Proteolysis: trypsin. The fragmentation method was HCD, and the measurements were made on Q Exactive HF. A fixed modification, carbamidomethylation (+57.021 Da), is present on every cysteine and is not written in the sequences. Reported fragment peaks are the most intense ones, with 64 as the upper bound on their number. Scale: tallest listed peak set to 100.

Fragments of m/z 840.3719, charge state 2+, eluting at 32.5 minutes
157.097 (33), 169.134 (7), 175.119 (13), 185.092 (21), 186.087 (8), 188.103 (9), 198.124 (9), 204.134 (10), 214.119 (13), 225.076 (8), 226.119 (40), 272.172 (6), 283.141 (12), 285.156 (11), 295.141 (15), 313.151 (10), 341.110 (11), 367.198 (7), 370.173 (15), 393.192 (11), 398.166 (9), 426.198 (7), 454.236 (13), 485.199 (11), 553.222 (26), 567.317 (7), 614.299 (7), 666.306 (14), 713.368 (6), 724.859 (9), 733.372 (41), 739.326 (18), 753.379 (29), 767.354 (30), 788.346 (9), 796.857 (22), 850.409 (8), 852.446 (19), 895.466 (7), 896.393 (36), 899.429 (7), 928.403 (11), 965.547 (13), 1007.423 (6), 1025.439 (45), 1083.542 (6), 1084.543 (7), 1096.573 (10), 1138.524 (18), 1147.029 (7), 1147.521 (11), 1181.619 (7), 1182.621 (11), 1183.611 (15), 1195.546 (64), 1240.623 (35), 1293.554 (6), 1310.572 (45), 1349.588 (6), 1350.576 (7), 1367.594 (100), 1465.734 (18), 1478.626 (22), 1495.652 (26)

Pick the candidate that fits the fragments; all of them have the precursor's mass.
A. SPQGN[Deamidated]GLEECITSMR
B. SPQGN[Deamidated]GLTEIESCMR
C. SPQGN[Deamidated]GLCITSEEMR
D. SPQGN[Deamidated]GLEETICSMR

Candidate D.

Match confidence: confident
Labelled peaks: {"157.097": "a2", "175.119": "y1", "185.092": "b2", "186.087": "int(QG)", "198.124": "int(PQ-28)", "226.119": "int(PQ)", "283.141": "int(PQG)", "285.156": "a3", "295.141": "b3-18", "313.151": "b3", "370.173": "b4", "393.192": "y3", "398.166": "int(PQGN[Deamidated])", "485.199": "b5", "553.222": "y4", "666.306": "y5", "739.326": "y13-18^2", "767.354": "y6", "788.346": "y14-17^2", "796.857": "y14^2", "896.393": "y7", "1007.423": "y8-18", "1025.439": "y8", "1138.524": "y9", "1195.546": "y10", "1293.554": "y11-17", "1310.572": "y11", "1349.588": "y12-18", "1350.576": "y12-17", "1367.594": "y12", "1478.626": "y13-17", "1495.652": "y13"}